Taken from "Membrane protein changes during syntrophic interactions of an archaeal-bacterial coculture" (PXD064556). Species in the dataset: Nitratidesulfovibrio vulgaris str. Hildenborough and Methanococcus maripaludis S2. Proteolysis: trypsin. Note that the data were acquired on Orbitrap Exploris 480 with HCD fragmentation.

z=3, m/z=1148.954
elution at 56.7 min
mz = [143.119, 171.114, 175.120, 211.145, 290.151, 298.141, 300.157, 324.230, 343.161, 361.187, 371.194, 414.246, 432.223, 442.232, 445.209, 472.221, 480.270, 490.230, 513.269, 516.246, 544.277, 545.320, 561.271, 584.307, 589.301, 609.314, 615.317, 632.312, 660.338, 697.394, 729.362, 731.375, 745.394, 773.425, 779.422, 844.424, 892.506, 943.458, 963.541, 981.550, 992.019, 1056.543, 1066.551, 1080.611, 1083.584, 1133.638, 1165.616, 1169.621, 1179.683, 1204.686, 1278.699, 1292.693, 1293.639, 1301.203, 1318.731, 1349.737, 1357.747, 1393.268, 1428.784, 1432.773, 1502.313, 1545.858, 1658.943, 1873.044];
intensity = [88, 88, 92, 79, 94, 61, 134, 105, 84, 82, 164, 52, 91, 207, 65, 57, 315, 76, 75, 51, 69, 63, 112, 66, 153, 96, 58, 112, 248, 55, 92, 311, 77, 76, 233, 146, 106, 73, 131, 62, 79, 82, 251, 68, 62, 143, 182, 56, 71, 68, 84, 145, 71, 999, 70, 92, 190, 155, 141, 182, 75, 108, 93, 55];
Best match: AVEAAFAALPEAFANVDVLINNAGLALGLEPAHR (confident, 99%)
Elemental formula: C156H246N42O46; Calculated monoisotopic mass: 3443.8201 Da; Matched intensity: 67%; Backbone bonds with an ion: 21 of 33; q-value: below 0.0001; Measured neutral mass: 3443.840 Da; Stretches of unproven order: A1-V2, P10-V16, D17-V18, G24-L25, G28-L29, P31-H33
Interpreted peaks: 175.120 -> y1 | 480.270 -> y4 | 609.314 -> y5 | 779.422 -> y7 | 892.506 -> y8 | 963.541 -> y9 | 1133.638 -> y11 | 1204.686 -> y12 | 1318.731 -> y13 | 1432.773 -> y14 | 1545.858 -> y15 | 773.425 -> y15(2+) | 1658.943 -> y16 | 1873.044 -> y18 | 1301.203 -> y25(2+) | 1357.747 -> y26(2+) | 1393.268 -> y27(2+) | 1428.784 -> y28(2+) | 1502.313 -> y29(2+) | 171.114 -> b2 | 300.157 -> b3 | 371.194 -> b4 | 442.232 -> b5 | 589.301 -> b6 | 660.338 -> b7 | 731.375 -> b8 | 1292.693 -> y25-NH3(2+) | 143.119 -> a2 | 290.151 -> int. AAF | 298.141 -> int. PEA | 361.187 -> int. AAFA | 432.223 -> int. FANV | 445.209 -> int. PEAF | 516.246 -> int. PEAFA
Probably mixed in: IPLLGQEMVVVKLDTDDDLAIVGTEAYEGVIK, charge 3, m/z 1148.62; its peaks: 211.145 -> b2 | 324.230 -> b3 | 981.550 -> b9 | 1066.551 -> y10 | 1080.611 -> b10 | 1165.616 -> y11 | 1179.683 -> b11 | 1278.699 -> y12 | 1349.737 -> y13